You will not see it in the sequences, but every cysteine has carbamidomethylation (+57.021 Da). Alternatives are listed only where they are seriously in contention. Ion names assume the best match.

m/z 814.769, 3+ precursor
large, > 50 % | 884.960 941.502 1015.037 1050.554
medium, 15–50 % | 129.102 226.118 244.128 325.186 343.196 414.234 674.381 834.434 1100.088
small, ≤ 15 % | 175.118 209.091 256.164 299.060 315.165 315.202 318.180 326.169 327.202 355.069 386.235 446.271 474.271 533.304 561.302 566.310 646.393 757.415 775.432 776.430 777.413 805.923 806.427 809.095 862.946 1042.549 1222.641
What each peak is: {"175.118": "y1 +R", "566.310": "y4 +IFM", "777.413": "y14²⁺", "805.923": "y15²⁺ +G", "834.434": "y16²⁺ +G", "884.960": "y17²⁺ +T", "941.502": "y18²⁺ +I", "1015.037": "y19²⁺ +F", "1050.554": "y20²⁺ +A", "1100.088": "y21²⁺ +V", "776.430": "y22³⁺ +K", "244.128": "b2 +DK", "343.196": "b3 +V", "414.234": "b4 +A", "561.302": "b5 +F", "674.381": "b6 +I", "775.432": "b7 +T", "1222.641": "y10-NH3", "226.118": "b2-H2O", "325.186": "b3-H2O", "326.169": "b3-NH3", "757.415": "b7-H2O", "315.202": "a3", "386.235": "a4", "533.304": "a5", "646.393": "a6", "809.095": "parent-NH3³⁺", "315.165": "internal-GSGI", "318.180": "internal-VAF", "806.427": "y15²⁺ isotope"}
Best candidate: DKVAFITGGGSGIGFRIAEIFMR
Confidence: fairly confident
Elemental formula: C111H176N30O30S | Monoisotopic mass: 2441.2889 Da | Intensity explained: 91% | Cleavages seen: 11 of 22

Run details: Organism of origin: Homo sapiens. Protein digestion was performed with trypsin. The fragments were produced by HCD.